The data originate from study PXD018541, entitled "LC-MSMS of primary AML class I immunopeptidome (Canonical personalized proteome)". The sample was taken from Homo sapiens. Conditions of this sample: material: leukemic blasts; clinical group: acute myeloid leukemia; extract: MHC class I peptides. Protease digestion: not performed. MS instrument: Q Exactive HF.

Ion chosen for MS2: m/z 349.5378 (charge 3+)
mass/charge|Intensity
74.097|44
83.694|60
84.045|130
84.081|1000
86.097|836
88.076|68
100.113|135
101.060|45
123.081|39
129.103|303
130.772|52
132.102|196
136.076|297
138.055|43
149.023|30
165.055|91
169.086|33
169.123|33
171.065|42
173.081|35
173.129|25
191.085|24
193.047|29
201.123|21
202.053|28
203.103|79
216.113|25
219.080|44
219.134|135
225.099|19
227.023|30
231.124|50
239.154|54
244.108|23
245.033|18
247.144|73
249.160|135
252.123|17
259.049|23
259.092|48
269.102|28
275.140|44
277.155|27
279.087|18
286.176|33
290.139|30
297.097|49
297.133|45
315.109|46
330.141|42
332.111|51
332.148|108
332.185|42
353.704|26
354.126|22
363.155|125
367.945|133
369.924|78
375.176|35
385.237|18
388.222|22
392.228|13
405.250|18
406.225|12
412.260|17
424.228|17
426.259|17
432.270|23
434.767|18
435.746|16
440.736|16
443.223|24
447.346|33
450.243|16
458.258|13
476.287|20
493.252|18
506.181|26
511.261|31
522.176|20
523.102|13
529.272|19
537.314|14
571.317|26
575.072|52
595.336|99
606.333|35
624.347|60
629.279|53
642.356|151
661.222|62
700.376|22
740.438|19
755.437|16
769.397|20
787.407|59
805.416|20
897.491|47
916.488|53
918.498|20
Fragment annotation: y1 (132.102) | y2 (219.134) | y4 (443.223) | y5 (571.317) | y6 (642.356) | y7 (755.437) | y8 (918.498) | b3 (405.250) | b4 (476.287) | b8^2 (458.258) | y2-H2O (201.123) | y5-H2O^2 (277.155) | y6-H2O (624.347) | b2-NH3 (275.140) | b3-NH3 (388.222) | b7-NH3^2 (406.225) | b8-H2O (897.491) | AKHS internal (424.228) | immonium K-NH3 (84.081) | immonium L/I (86.097) | immonium Y (136.076)
Proposed peptide: KYLAKHSSI
Chance of being right: 99%
Error: -0.4 ppm
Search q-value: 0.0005
From protein: 55 kDa erythrocyte membrane protein (MPP1, Q00013)
Location: 254-262